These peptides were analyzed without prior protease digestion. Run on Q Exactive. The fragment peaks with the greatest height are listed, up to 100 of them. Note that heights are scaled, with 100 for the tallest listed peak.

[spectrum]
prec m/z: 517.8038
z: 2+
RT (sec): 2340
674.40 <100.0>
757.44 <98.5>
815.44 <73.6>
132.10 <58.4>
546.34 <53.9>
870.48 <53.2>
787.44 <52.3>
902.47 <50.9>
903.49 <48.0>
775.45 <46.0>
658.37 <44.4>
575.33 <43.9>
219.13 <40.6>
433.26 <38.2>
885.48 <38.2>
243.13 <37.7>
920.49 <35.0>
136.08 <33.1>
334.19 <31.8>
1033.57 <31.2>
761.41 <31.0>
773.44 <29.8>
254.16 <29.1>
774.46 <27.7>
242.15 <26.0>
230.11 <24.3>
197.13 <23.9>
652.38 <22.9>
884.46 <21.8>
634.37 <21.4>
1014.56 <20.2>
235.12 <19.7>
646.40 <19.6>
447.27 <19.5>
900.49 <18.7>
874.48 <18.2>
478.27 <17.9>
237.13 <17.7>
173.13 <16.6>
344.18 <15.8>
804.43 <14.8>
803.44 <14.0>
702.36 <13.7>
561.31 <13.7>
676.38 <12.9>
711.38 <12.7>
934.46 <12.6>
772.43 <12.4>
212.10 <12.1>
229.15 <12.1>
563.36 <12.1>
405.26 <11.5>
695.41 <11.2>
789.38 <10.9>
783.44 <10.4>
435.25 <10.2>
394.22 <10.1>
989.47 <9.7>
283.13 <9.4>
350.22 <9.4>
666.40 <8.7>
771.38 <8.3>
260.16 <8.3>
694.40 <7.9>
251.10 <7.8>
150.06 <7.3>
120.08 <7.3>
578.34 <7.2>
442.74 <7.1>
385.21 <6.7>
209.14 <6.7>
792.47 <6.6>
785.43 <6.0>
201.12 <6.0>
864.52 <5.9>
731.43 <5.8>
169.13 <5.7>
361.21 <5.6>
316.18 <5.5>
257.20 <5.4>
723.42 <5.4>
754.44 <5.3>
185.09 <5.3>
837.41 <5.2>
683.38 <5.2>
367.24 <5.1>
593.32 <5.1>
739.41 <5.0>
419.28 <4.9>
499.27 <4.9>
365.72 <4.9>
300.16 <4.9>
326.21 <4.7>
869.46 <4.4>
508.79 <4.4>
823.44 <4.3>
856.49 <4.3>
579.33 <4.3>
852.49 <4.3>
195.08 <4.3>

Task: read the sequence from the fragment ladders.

Precursor neutral mass is 1033.593 Da (m/z 517.8038, charge state 2+).

y ladder as read from the C-terminus, with water plus a proton (19.018) as the base:
y1 132.10: +113.08 = L/I
y2 260.16: +128.06 = Q
y3 361.21: +101.05 = T
What remains between the final y ion and the whole peptide (MH+)? 673.39 = a gap of unknown composition

b series, reading in from the N-terminus, initial value a proton (1.007):
b2 197.13: +196.12 = a gap that may be P + V (this step gives no order)
b3 334.19: +137.06 = H
b4 433.26: +99.07 = V
b5 546.34: +113.08 = L/I
b6 674.40: +128.06 = Q
b7 775.45: +101.05 = T
MH+ less water exceeds the last b ion by 241.14, corresponding to a gap that may be L/I + Q (this step gives no order)

From these steps alone: [196.12]HVLQTQL. Read L as L or I.

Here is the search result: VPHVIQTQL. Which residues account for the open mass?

196.12 Da is VP, whose residues add up to 196.121.
Calculated mass 1033.592 Da; observed 1033.593 Da.

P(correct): 0.99
Peak identities: 674.40 b6, 757.44 b7-18, 132.10 y1, 546.34 b5, 775.45 b7, 575.33 internal PHVIQ, 433.26 b4, 243.13 y2-17, 334.19 b3, 242.15 y2-18, 197.13 b2, 646.40 a6, 447.27 internal PHVI, 478.27 internal HVIQ, 344.18 y3-17, 676.38 internal PHVIQT, 405.26 a4, 350.22 internal HVI, 260.16 y2, 169.13 a2, 361.21 y3, 316.18 b3-18